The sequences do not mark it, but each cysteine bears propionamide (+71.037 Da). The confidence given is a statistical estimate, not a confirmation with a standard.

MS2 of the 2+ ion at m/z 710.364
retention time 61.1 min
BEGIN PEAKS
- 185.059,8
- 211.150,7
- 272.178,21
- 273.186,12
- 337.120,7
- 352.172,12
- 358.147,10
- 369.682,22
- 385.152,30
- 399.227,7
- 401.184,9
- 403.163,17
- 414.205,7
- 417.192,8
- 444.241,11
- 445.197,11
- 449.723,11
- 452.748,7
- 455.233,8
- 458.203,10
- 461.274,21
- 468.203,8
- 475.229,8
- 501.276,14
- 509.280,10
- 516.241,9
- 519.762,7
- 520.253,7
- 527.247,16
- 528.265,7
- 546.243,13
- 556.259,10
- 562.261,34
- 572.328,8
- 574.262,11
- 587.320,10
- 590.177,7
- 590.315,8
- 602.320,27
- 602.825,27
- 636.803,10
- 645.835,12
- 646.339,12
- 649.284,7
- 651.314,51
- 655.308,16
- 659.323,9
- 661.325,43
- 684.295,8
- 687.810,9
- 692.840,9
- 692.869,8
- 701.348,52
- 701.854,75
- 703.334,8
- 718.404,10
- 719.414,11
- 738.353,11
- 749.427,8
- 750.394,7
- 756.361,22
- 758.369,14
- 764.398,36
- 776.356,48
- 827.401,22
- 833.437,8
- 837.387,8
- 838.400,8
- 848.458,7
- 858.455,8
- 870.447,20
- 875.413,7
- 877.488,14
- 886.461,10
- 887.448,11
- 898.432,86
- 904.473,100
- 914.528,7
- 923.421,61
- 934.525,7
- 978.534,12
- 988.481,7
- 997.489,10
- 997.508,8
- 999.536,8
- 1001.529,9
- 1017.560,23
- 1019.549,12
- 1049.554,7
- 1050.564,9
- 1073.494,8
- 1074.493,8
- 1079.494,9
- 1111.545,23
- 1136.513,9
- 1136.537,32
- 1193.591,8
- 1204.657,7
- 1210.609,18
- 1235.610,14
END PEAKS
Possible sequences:
  ESWIGEKENSLK - very high
Elemental formula: C62H98N16O22; Explained intensity: 31%; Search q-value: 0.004; Organism: Homo sapiens; Neutral mass: 1418.713 Da; Peptide ends: one end was not made by the enzyme; Stretches of unproven order: G5-E6, S10-K12
Explained peaks:
461.274  y4
590.315  y5
718.404  y6
904.473  y8
452.748  y8^2
1017.560  y9
509.280  y9^2
602.320  y10^2
645.835  y11^2
403.163  b3
516.241  b4
1073.494  b9
444.241  y4-17
886.461  y8-18
887.448  y8-17
999.536  y9-18
385.152  b3-18
684.295  b6-18
701.348  precursor-18^2
701.854  precursor-17^2
602.825  y10^2 isotope
646.339  y11^2 isotope
1074.493  b9 isotope

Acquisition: organism=Homo sapiens. Sample conditions: material: cerebral cortex; clinical group: Alzheimer disease; extract: sarkosyl-insoluble fraction. For digestion, trypsin was used. Run on timsTOF Pro.